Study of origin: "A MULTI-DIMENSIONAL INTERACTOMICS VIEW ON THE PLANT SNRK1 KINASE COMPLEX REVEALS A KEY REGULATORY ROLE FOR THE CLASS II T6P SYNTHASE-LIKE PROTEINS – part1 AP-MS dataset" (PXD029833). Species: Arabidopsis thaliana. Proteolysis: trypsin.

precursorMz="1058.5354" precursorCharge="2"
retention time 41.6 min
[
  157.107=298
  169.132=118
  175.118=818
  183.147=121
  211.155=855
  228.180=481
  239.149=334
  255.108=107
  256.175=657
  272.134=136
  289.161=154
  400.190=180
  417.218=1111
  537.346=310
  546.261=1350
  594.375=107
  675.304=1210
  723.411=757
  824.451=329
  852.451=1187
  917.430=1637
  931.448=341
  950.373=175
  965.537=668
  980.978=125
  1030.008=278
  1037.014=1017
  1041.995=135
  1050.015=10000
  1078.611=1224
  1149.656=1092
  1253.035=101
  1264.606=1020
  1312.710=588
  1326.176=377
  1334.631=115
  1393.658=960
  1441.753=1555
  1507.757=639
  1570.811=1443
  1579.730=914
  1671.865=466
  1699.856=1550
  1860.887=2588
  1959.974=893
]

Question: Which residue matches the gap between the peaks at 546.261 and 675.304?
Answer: Gap: 129.043 | Match: glutamate (E) | Residue mass: 129.043

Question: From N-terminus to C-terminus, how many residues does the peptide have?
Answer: 18 amino acid residues.

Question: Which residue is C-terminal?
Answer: R = arginine.

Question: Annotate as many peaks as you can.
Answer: y1-H2O (157.107); y1 (175.118); a2 (228.180); b2-NH3 (239.149); b2 (256.175); y2-NH3 (272.134); y2 (289.161); y3-NH3 (400.190); y3 (417.218); b5 (537.346); y4 (546.261); b6 (594.375); y5 (675.304); b7 (723.411); b8 (852.451); y7-NH3 (950.373); b9 (965.537); precursor-NH3++ (1050.015); b10 (1078.611); b11 (1149.656); y10 (1264.606); b12 (1312.710); y11 (1393.658); b13 (1441.753); b14 (1570.811); y13 (1579.730); b15 (1699.856); y16 (1860.887); y17 (1959.974)

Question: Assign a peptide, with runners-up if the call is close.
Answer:
#1 RVPLAGEELIAYEEEQNR	0.99

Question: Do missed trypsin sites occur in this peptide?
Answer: 1, namely after R1.

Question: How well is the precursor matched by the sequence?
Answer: With a calculated m/z of 1058.5371, the error comes to -1.6 ppm.

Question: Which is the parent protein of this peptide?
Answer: Cleavage and polyadenylation specificity factor subunit 2 (CPSF100, Q9LKF9), residues 382 to 399; the same sequence is also encoded elsewhere (other genes: 2).

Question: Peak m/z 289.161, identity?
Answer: Ion: y2. m/z: 289.161. Corresponds to the last 2 residues (NR), charge 1+.